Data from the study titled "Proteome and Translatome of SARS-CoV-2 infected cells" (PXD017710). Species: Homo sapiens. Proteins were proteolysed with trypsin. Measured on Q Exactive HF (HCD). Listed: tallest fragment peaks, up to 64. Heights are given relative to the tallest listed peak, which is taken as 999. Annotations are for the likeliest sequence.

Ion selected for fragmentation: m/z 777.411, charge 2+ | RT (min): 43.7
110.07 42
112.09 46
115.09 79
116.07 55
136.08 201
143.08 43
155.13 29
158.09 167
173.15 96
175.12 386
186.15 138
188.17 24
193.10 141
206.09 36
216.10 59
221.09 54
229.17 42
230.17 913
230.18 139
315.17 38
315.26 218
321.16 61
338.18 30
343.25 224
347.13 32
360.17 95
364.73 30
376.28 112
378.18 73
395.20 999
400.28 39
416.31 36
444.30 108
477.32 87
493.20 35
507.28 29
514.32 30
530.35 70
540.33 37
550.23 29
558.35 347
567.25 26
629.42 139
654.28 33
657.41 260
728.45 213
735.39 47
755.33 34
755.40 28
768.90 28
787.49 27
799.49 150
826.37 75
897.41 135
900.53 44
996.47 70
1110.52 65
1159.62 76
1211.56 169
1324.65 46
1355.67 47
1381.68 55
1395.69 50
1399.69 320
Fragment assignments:
y1: 175.12
y2: 338.18
y3: 395.20
y5: 567.25
y6: 654.28
y7: 755.33
y8: 826.37
y9: 897.41
y10: 996.47
y11: 1110.52
y12: 1211.56
b1: 343.25
b2: 444.30
b3: 558.35
b4: 657.41
b5: 728.45
b6: 799.49
b7: 900.53
b10: 1159.62
y1-NH3: 158.09
y2-NH3: 321.16
y3-NH3: 378.18
y4-NH3: 493.20
y5-NH3: 550.23
b3-H2O: 540.33
a1: 315.26
a2: 416.31
a3: 530.35
a4: 629.42
prec-NH3++: 768.90
int(AA-CO): 115.09
int(AA): 143.08
int(GY-CO): 193.10
int(TN): 216.10
int(GY): 221.09
int(TNV): 315.17
R-NH3 immonium: 112.09
Y immonium: 136.08
whole tag: 230.17
Ranking:
- [TMT6plex]-LTNVAATSGDGYR	very high
Backbone bonds with an ion: 11 of 12; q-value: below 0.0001; Neutral mass: 1552.807 Da; Order not fixed by the main ion series: G9-D10